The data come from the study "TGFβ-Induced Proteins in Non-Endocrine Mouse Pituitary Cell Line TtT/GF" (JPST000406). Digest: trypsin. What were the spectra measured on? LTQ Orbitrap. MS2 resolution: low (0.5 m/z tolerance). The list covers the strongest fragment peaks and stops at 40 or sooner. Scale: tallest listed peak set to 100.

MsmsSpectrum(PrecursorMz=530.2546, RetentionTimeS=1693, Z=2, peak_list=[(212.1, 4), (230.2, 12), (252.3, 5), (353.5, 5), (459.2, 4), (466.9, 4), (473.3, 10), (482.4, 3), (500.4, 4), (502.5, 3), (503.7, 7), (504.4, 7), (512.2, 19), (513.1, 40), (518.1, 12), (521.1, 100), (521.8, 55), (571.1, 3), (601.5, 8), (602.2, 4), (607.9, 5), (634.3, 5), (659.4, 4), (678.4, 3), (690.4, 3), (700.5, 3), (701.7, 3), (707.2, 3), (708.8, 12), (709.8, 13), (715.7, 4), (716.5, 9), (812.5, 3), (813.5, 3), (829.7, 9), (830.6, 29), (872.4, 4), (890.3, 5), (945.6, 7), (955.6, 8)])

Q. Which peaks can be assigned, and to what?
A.
* 252.3 = y2
* 353.5 = y3
* 500.4 = y4
* 601.5 = y5
* 716.5 = y6
* 830.6 = y7
* 945.6 = y8
* 473.3 = y8 2+
* 230.2 = b2
* 459.2 = b4
* 482.4 = y4-H2O
* 812.5 = y7-H2O
* 212.1 = b2-H2O
* 690.4 = b6-NH3
* 521.1 = precursor-H2O 2+

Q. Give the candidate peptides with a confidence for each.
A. NDNDTFTVK(+6.02)
How sure: high

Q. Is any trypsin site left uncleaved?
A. No missed cleavages.

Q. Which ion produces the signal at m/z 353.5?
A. Peak m/z 353.5 -> y3: the last 3 residues (TVK), charge 1+.

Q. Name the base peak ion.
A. What appears at m/z 521.1 is precursor-H2O 2+, namely the whole peptide after loss of water.

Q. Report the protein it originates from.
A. Filamin-A (Flna, Q8BTM8), residues 829 to 837 (other genes whose proteins hold it: 1).